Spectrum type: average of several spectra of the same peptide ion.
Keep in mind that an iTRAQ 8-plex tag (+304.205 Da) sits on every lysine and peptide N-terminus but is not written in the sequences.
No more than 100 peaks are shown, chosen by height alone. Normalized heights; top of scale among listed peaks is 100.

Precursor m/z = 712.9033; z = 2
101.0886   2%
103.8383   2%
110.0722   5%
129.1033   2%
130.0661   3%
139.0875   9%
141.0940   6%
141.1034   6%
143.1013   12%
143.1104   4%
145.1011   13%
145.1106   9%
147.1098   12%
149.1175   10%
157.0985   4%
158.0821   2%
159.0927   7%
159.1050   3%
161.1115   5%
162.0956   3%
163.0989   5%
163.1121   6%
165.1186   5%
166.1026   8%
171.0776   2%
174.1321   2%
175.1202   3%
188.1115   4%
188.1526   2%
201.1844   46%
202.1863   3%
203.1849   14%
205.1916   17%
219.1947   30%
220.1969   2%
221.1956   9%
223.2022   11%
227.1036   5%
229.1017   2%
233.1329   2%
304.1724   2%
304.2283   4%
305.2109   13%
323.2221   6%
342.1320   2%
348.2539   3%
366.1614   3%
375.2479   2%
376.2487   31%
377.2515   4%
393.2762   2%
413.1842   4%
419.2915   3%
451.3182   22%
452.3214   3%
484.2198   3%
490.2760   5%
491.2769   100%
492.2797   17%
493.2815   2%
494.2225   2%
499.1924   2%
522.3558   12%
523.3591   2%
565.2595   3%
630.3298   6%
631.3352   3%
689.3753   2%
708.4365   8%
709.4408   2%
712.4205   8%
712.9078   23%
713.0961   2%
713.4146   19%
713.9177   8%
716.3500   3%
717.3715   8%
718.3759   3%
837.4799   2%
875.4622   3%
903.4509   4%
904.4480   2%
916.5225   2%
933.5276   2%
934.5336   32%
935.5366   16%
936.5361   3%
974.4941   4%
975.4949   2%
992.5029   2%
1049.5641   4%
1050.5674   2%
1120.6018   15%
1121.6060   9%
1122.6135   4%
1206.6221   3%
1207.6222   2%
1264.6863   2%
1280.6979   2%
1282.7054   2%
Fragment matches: 491.2769 b2, 934.5336 y5, 376.2487 b1, 712.9078 prec 2+, 451.3182 y1, 713.4146 prec 2+ isotope, 492.2797 b2 isotope, 935.5366 y5 isotope, 305.2109 whole tag, 522.3558 y2, 717.3715 b4, 713.9177 prec 2+ 2nd isotope, 708.4365 y3, 159.0927 immonium W, 974.4941 b6, 377.2515 b1 isotope, 413.1842 internal PEW, 903.4509 b5, 1049.5641 y6, 936.5361 y5 2nd isotope, 348.2539 a1, 452.3214 y1 isotope, 484.2198 internal PEWA, 875.4622 a5, 718.3759 b4 isotope, 709.4408 y3 isotope, 689.3753 a4, 523.3591 y2 isotope, 493.2815 b2 2nd isotope, 904.4480 b5 isotope, 975.4949 b6 isotope, 1050.5674 y6 isotope, 342.1320 internal DPE, 837.4799 y4, 916.5225 y5-H2O
Top candidate: ADPEWAK [confident]
PTMs: only the fixed ones
Elemental formula: C51[13C]14H101N15[15N]2O18
Intensity explained: 49%
Taxon: Escherichia coli
Order not fixed by the main ion series: none

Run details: Sample source (organism): Escherichia coli. Fragmentation mode: HCD.